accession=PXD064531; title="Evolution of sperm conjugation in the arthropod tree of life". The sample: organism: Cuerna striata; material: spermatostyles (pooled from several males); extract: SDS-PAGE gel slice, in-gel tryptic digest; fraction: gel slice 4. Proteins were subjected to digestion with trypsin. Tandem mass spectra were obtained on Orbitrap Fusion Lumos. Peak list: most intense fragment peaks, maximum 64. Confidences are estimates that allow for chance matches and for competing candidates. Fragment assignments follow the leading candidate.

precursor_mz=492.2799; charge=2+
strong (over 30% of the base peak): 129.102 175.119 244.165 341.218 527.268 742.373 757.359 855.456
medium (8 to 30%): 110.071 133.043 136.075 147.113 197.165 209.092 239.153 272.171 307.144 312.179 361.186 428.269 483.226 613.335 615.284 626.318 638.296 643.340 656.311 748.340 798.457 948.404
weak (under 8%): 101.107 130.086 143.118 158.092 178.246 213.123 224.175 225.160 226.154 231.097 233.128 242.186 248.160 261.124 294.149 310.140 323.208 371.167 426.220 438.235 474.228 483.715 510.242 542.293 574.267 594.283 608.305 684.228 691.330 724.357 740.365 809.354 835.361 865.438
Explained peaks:
y1+ +K	147.113
y2+ +P	244.165
y3+ +P	341.218
y5+ +SN	542.293
y6+ +A	613.335
y7+ +E	742.373
y8+ +L	855.456
b2+ +KL	242.186
b6+	643.340
y1-H2O+	129.102
y1-NH3+	130.086
y2-H2O+	226.154
y3-H2O+	323.208
y4-NH3+	438.235
y7-H2O+	724.357
b2-H2O+	224.175
b2-NH3+	225.160
b4-NH3++	213.123
b6-NH3+	626.318
a1+	101.107
Peptide: KLEASNPPK (secure, 99%)
PTMs: none; Monoisotopic mass: 982.5447 Da; Explained intensity: 51%; Cleavages seen: 7 of 8; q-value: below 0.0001; Protein match: Ras-related protein Rab-8A (g.12746, A0A1B6GTU6); Residues whose order the peaks leave open: S5-N6